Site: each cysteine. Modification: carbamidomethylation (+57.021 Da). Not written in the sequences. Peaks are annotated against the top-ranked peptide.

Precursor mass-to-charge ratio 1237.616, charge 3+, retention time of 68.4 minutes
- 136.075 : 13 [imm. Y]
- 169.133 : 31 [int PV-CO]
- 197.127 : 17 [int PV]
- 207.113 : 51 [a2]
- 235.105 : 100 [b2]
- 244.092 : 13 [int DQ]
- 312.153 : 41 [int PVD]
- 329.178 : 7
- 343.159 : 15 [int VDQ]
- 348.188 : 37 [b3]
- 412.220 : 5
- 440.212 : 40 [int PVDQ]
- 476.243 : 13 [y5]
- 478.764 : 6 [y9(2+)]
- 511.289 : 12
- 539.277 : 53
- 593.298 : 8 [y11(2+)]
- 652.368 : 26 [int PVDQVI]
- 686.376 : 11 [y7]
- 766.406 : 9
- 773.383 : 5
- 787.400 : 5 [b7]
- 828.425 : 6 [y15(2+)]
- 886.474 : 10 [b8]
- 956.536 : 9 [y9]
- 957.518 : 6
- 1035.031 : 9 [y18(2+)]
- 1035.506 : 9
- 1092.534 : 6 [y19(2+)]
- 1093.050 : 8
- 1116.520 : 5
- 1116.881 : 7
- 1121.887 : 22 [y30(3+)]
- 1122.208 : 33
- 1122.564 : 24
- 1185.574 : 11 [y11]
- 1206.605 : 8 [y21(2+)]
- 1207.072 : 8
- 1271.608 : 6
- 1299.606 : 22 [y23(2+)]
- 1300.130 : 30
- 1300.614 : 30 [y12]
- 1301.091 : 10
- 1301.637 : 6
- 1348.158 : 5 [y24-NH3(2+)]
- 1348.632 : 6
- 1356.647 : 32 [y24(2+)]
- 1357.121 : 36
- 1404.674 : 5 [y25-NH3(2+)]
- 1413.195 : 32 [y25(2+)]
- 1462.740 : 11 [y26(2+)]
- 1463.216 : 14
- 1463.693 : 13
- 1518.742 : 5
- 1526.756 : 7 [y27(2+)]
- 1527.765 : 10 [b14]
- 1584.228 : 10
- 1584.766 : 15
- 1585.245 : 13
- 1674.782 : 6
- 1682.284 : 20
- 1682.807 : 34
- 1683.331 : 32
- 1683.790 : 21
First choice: AYIPVDQVINGEEVDQWVEILDNDRNPIQGGSK
Match confidence: 99%
PTMs: none | Monoisotopic mass: 3709.8224 Da | Bond coverage: 16 of 32

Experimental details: Material from Arabidopsis thaliana was analysed. Sample conditions: strain: Col-0; material: seedling nuclei; time: 15-day-old seedlings; medium: MS medium with 1% sucrose; extract: nuclear protein extract. enzyme=trypsin. Mass spectrometer used: Q Exactive Plus.